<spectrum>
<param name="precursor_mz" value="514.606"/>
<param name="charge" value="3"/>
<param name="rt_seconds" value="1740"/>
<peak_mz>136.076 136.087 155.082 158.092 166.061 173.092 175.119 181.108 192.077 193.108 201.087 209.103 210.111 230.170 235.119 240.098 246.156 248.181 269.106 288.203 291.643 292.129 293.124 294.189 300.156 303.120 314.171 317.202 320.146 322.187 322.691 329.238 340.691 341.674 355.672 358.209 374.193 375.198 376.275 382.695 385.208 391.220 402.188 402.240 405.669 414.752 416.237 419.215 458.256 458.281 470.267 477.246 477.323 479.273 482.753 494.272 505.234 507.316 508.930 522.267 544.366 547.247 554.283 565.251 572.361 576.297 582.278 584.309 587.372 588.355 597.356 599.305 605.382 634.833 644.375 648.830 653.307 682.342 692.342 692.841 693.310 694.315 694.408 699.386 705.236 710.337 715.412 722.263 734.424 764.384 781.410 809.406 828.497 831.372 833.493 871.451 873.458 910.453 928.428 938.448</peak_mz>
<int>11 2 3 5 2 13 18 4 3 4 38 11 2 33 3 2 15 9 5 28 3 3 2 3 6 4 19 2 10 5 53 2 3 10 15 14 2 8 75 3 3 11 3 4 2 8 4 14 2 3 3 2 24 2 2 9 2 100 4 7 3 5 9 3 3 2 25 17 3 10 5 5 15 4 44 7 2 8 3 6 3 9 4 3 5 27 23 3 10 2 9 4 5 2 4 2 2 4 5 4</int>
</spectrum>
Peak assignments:
175.119: y1
246.156: y2
375.198: y3
547.247: y5
694.315: y6
831.372: y7
928.428: y8
329.238: b1
458.281: b2
584.309: b8++
648.830: b9++
158.092: y1-NH3
597.356: b3-NH3
694.408: b4-NH3
416.237: b5-NH3++
508.930: precursor-NH3+++
230.170: whole tag
Candidates:
* (+229.16)-VERPHFGDEAR (highly likely, 90%)
PTMs: a TMT 6/10/11-plex tag on the N-terminus | Formula: C64[13C]4H105N20[15N]O20 | Calculated mass: 1540.7949 Da | Explained intensity: 15% | Backbone bonds with an ion: 9 of 10 | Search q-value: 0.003 | Protein's organism: Drosophila melanogaster | Neutral mass: 1540.796 Da | Order not fixed by the main ion series: G7-D8

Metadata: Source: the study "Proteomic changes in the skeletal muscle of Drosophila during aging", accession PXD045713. This sample is of Drosophila melanogaster origin. Experimental condition: run type: fraction series; strain: w1118; material: thorax (skeletal muscle), male; mixed conditions: age 1 week and 8 weeks; fraction: 7. The enzyme used for digestion was trypsin. Mass spectrometer Orbitrap Fusion, fragmentation HCD.